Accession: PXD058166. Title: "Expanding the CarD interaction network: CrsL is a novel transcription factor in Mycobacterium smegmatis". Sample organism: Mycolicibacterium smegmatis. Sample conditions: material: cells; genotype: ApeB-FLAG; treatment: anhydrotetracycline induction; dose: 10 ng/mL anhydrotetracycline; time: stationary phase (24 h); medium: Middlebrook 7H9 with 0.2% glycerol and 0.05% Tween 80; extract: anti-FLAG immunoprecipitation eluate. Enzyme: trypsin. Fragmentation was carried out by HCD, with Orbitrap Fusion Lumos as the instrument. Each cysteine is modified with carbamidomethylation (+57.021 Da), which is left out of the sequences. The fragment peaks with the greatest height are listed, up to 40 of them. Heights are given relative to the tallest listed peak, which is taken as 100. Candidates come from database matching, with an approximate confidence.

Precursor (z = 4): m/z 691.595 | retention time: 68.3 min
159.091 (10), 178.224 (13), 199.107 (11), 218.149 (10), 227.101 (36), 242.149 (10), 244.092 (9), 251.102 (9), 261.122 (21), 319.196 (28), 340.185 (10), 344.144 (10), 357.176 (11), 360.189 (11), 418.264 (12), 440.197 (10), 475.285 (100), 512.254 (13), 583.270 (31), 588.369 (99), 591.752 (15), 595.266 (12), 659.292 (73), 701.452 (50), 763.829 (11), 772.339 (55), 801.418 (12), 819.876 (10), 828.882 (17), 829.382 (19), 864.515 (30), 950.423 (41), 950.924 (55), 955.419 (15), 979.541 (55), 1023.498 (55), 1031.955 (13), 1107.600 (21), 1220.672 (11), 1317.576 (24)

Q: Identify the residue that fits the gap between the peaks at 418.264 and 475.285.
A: Gap: 57.021 | Match: glycine (G) | Residue mass: 57.021

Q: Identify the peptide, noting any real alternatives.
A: ADWKHMWSFQPEIQDYLLGVTAK
Assignment confidence: 99%

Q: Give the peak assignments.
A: 475.285 = y5+, 588.369 = y6+, 659.292 = b10++, 950.924 = b15++ isotope, 772.339 = b12++, 979.541 = y9+, 701.452 = y7+, 950.423 = b15++, 227.101 = internal-PE, 583.270 = internal-PEIQD, 864.515 = y8+, 319.196 = y3+, 1317.576 = b10+, 1107.600 = y10+, 829.382 = b13++ isotope, 828.882 = b13++, 955.419 = b7+, 1031.955 = b16++, 595.266 = b9++, 418.264 = y4+, 1220.672 = y11+, 357.176 = internal-IQD, 199.107 = internal-PE-CO, 763.829 = b12-NH3++, 819.876 = b13-H2O++, 159.091 = Imm-W, 218.149 = y2+, 242.149 = internal-IQ, 340.185 = internal-PEI, 244.092 = internal-QD